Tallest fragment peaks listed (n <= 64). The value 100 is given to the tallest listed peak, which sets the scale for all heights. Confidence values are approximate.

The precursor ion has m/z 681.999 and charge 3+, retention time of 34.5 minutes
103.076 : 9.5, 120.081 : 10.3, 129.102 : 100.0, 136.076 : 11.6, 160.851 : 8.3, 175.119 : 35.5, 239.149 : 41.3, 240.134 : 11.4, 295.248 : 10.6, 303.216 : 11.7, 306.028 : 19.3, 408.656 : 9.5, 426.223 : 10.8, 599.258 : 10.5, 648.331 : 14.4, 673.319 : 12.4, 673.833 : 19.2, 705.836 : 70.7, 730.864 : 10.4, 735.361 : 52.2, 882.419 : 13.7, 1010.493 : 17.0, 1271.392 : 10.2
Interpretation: QKFETPGVM[Oxidation]QFSSEEKR
Estimated probability: 0.90
Chemical formula: C88H138N24O30S
Monoisotopic mass: 2042.9731 Da
Backbone bonds with an ion: 6 of 16
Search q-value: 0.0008
Neutral mass: 2042.975 Da
Stretches of unproven order: Q1-T5, P6-M9, Q10-F11, S13-E15
Ion assignments:
ion	m/z
y1	175.119
y2	303.216
y5	648.331
y6	735.361
y8	1010.493
y12(2+)	705.836
y12-64(2+)	673.833
b2-18	239.149
b2-17	240.134
b2-18(2+)	120.081

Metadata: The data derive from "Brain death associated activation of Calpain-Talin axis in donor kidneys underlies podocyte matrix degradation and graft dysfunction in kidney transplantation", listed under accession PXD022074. The specimen is from Homo sapiens. The sample: run type: fraction series; material: kidney cortex biopsy, pooled; fraction: gel slice 07. The protein sample was treated with trypsin for digestion. For these measurements the instrument was Q Exactive HF.